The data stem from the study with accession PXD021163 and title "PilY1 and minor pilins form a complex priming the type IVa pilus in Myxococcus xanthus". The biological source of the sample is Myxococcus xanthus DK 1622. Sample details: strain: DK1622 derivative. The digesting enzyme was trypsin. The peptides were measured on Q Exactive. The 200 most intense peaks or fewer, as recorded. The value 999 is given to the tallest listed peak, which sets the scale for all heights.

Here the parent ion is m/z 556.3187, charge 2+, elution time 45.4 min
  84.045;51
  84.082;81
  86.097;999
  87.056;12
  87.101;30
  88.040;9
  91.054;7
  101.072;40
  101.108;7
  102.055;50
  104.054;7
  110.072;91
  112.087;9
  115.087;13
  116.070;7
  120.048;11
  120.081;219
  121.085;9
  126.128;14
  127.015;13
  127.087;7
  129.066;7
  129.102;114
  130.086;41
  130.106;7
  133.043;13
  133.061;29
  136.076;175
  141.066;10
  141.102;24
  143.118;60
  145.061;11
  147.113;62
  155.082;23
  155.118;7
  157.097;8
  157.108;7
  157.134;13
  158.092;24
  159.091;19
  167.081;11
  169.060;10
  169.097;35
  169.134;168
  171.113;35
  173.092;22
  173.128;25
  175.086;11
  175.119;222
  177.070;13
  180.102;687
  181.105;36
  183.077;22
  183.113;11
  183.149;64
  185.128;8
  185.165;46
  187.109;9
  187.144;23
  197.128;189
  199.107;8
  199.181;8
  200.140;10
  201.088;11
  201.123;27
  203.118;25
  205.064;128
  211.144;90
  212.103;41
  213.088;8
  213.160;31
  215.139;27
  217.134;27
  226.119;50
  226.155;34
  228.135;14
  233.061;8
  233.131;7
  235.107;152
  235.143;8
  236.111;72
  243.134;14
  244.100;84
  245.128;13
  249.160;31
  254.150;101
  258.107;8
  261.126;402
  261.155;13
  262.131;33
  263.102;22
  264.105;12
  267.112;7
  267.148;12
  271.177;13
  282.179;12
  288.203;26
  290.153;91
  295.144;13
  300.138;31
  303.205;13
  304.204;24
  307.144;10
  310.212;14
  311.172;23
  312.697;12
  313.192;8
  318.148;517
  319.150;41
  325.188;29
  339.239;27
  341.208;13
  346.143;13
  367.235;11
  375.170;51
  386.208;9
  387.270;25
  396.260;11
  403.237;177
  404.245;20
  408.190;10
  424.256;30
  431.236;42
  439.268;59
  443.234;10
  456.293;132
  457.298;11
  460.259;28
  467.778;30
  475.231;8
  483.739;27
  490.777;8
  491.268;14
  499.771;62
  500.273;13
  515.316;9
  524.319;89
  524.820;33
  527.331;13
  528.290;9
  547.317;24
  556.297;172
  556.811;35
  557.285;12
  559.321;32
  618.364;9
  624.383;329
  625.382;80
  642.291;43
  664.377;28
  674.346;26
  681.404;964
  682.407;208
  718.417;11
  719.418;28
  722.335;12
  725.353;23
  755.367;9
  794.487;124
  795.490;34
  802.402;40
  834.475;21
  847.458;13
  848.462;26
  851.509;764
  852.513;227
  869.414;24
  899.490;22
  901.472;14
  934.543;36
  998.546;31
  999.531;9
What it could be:
  IM(ox)GIGPAPAIR	almost certain, 99%
Calculated monoisotopic mass: 1110.6220 Da; Precursor error: +0.8 ppm; Matched intensity: 63%; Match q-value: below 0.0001; Taxon: Myxococcus xanthus; Order taken from the database: P8-A9
Identified fragments: y1 +R (175.12) | y2 +I (288.20) | y4 +PA (456.29) | y5 +A (527.33) | y6 +P (624.38) | y6 2+ (312.70) | y7 +G (681.40) | y7 2+ (341.21) | y8 +I (794.49) | y9 +G (851.51) | y10 +M(ox) (998.55) | y10 2+ (499.77) | b2 +IM(ox) (261.13) | b3 +G (318.15) | b4 +I (431.24) | y1-H2O (157.11) | y1-NH3 (158.09) | y2-NH3 (271.18) | y4-NH3 (439.27) | y7-NH3 (664.38) | y9-NH3 (834.48) | y10-CH4SO (934.54) | y10-CH4SO 2+ (467.78) | y10-NH3 2+ (491.27) | b2-CH4SO (197.13) | b3-CH4SO (254.15) | b3-H2O (300.14) | b4-CH4SO (367.24) | b5-CH4SO (424.26) | a2 (233.13) | a3 (290.15) | a4 (403.24) | precursor-CH4SO 2+ (524.32) | precursor-H2O 2+ (547.32) | int. GP-CO (127.09) | int. PA-CO (141.10) | int. GI-CO (143.12) | int. GP (155.08) | int. AI-CO (157.13) | int. PA (169.10) | int. GI (171.11) | int. M(ox)G-CO (177.07) | int. AI (185.13) | int. M(ox)G (205.06) | int. GPA (226.12) | int. GIG (228.14) | int. PAI (282.18) | int. GIGP (325.19) | int. M(ox)GIG (375.17) | imm L/I (86.10) | imm M (104.05) | imm R-NH3 (112.09) | imm L/I M+1 (87.10) | b2 M+1 (262.13) | b3 M+1 (319.15) | y4 M+1 (457.30) | y10 2+ M+1 (500.27) | precursor-CH4SO 2+ M+1 (524.82) | y6 M+1 (625.38) | y7 M+1 (682.41) | y8 M+1 (795.49) | y9 M+1 (852.51)